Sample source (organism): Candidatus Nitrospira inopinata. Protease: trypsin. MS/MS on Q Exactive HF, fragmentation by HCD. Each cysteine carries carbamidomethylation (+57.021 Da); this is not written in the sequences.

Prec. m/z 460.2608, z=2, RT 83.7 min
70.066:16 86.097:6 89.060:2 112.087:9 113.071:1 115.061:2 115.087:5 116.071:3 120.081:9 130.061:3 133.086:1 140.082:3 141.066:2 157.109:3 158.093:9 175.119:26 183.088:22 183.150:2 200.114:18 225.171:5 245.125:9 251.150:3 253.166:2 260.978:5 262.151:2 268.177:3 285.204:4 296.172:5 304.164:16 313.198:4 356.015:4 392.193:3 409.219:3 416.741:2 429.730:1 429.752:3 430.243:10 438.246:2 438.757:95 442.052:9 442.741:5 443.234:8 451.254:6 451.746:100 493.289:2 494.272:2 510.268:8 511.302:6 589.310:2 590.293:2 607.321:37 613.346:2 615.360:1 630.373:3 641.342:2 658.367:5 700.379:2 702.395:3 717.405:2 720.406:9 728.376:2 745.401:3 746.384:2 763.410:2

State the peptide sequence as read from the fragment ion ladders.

Given a precursor m/z of 460.2608 and a charge of 2+, the neutral mass equals 918.507 Da.

Series: y; read from: C-terminus; start: water plus a proton (19.018):
y1 175.119: +156.101 = R
y2 262.151: +87.032 = S
y3 409.219: +147.068 = F
y4 510.268: +101.049 = T
y5 607.321: +97.053 = P
y6 720.406: +113.085 = L/I
Mass difference, last y ion to MH+: 199.11 = a gap consistent with A + Q

Reading from the N-terminal end, the b series starts at a proton (1.007):
b ion 200.114: +199.107 = a gap consistent with A + Q
b ion 313.198: +113.084 = L/I
b ion 511.302: +198.104 = a gap consistent with P + T
b ion 658.367: +147.065 = F
b ion 745.401: +87.034 = S
The gap from the last b ion to the whole peptide (MH+, less water) is 156.10, which corresponds to R

Reading, N- to C-terminus: {199.107}LPTFSR (unresolved stretches are given as masses). Each L may be isoleucine.

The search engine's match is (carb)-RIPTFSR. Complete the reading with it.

Gap 199.107 -> (carb)-R (199.107)
Its calculated mass is 918.504 Da, and the precursor gives 918.507.

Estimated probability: 90%
Matched peaks: 175.119 = y1 +R; 262.151 = y2 +S; 409.219 = y3 +F; 510.268 = y4 +T; 607.321 = y5 +P; 304.164 = y5++; 720.406 = y6 +I; 200.114 = b1 +(carb)-R; 313.198 = b2 +I; 511.302 = b4 +PT; 658.367 = b5 +F; 745.401 = b6 +S; 157.109 = y1-H2O; 158.093 = y1-NH3; 245.125 = y2-NH3; 392.193 = y3-NH3; 589.310 = y5-H2O; 590.293 = y5-NH3; 702.395 = y6-H2O; 296.172 = b2-NH3; 493.289 = b4-H2O; 494.272 = b4-NH3; 641.342 = b5-NH3; 728.376 = b6-NH3; 285.204 = a2; 630.373 = a5; 717.405 = a6; 451.254 = parent-H2O++; 451.746 = parent-NH3++; 70.066 = imm(P); 86.097 = imm(L/I); 112.087 = imm(R-NH3); 120.081 = imm(F)